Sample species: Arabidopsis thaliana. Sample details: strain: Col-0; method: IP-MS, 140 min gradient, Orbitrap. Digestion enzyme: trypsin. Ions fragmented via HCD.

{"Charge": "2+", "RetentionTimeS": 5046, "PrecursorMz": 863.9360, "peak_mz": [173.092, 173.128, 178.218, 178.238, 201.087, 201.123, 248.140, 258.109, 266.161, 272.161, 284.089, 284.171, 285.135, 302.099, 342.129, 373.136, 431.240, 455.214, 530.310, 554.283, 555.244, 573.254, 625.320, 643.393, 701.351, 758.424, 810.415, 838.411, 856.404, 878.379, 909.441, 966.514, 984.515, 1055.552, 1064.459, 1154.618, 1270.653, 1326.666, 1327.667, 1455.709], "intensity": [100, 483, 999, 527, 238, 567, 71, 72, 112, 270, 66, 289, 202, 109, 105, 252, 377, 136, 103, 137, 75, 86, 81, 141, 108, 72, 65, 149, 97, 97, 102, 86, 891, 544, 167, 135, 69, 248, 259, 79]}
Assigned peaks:
284.171 → y2
431.240 → y3
530.310 → y4
643.393 → y5
758.424 → y6
984.515 → y8
1055.552 → y9
1154.618 → y10
1326.666 → y12
1455.709 → y13
201.123 → b2
272.161 → b3
573.254 → b6
266.161 → y2-H2O
555.244 → b6-H2O
173.128 → a2
173.092 → int(AE-CO)
201.087 → int(AE)
258.109 → int(AEG)
284.089 → int(EGD-H2O)
285.135 → int(FH)
302.099 → int(EGD)
342.129 → int(PED)
373.136 → int(AEGD)
455.214 → int(PEDL)
554.283 → int(PEDLV)
701.351 → int(PEDLVF)
1327.667 → y12 M+1
Match: SLAEGDVAPEDLVFHK
Match confidence: 0.99
PTMs: none; Elemental formula: C77H119N19O26; Precursor mass error: +0.0 ppm; Intensity explained: 71%; Bonds covered: 11 of 15